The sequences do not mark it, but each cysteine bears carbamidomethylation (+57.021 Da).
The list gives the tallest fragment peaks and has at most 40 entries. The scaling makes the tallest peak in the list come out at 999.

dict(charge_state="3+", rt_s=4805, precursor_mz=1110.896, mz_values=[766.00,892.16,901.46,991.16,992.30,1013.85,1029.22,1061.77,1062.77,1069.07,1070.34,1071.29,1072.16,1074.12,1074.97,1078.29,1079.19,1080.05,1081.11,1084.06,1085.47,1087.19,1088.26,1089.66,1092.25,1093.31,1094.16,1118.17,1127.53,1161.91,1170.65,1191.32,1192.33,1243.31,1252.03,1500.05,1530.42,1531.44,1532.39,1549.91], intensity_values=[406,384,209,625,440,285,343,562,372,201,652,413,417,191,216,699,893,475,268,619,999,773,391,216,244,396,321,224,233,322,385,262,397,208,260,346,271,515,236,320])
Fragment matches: 991.16 [y9], 992.30 [y9 M+1], 1013.85 [b19(2+)], 1070.34 [b20(2+)], 1078.29 [y10], 1127.53 [b21(2+)], 1170.65 [b22(2+)], 1191.32 [y11 or b12-H2O], 1192.33 [y21(2+) or b12-NH3], 1500.05 [b28(2+)], 1530.42 [y14]
Top hit: VQAHAASAVLNFSENCTPEILSPYLDGIVSK
P(correct): 90%
Not ruled out: none
Modified residues: only the fixed ones; Calculated monoisotopic mass: 3329.6602 Da; Matched intensity: 29%; Backbone bonds with an ion: 6 of 30; Measured neutral mass: 3329.666 Da

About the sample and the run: The peptides come from proteins digested with trypsin. The fragmentation method was CID. The fragment scans are low resolution (about ±0.5 m/z).